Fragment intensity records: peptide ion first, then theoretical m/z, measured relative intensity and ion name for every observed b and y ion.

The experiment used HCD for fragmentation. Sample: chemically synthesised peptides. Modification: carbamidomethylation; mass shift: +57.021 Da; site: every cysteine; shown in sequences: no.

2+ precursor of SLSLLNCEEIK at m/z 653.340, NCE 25
BEGIN PEAKS
147.113 32 = y1+
201.123 84 = b2+
260.197 22 = y2+
288.155 38 = b3+
389.239 9 = y3+
401.239 20 = b4+
453.223 11 = y7++
509.766 8 = y8++
514.324 8 = b5+
518.282 9 = y4+
553.282 24 = y9++
609.824 2 = y10++
628.366 4 = b6+
678.313 21 = y5+
792.356 100 = y6+
905.440 85 = y7+
917.440 2 = b8+
1018.524 30 = y8+
1046.482 5 = b9+
1105.556 87 = y9+
1159.566 6 = b10+
END PEAKS

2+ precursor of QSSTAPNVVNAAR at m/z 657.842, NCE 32
BEGIN PEAKS
175.119 4 = y1+
216.098 8 = b2+
246.156 1 = y2+
303.130 3 = b3+
317.193 2 = y3+
404.178 1 = b4+
420.738 14 = y8++
431.236 7 = y4+
456.257 2 = y9++
475.215 2 = b5+
530.305 11 = y5+
550.296 1 = y11++
629.373 5 = y6+
743.416 6 = y7+
840.469 100 = y8+
911.506 16 = y9+
1012.553 11 = y10+
1099.585 15 = y11+
1186.617 5 = y12+
END PEAKS

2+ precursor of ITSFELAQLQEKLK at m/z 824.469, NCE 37
BEGIN PEAKS
147.113 26 = y1+
215.139 53 = b2+
260.197 28 = y2+
302.171 5 = b3+
388.292 34 = y3+
449.239 7 = b4+
517.334 37 = y4+
535.832 4 = y9++
578.282 19 = b5+
600.353 5 = y10++
645.393 35 = y5+
673.888 6 = y11++
717.404 7 = y12++
758.477 51 = y6+
767.927 5 = y13++
886.536 26 = y7+
957.573 100 = y8+
1070.657 53 = y9+
1199.699 33 = y10+
1346.768 10 = y11+
1433.800 27 = y12+
1534.848 10 = y13+
END PEAKS

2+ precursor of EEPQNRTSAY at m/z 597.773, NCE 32
BEGIN PEAKS
182.081 22 = y1+
253.118 8 = y2+
259.092 10 = b2+
420.204 1 = y7++
441.198 1 = y4+
468.730 100 = y8++
507.236 1 = b9++
597.299 6 = y5+
711.342 26 = y6+
754.348 1 = b6+
839.401 21 = y7+
855.396 1 = b7+
936.453 69 = y8+
942.428 2 = b8+
1013.465 2 = b9+
END PEAKS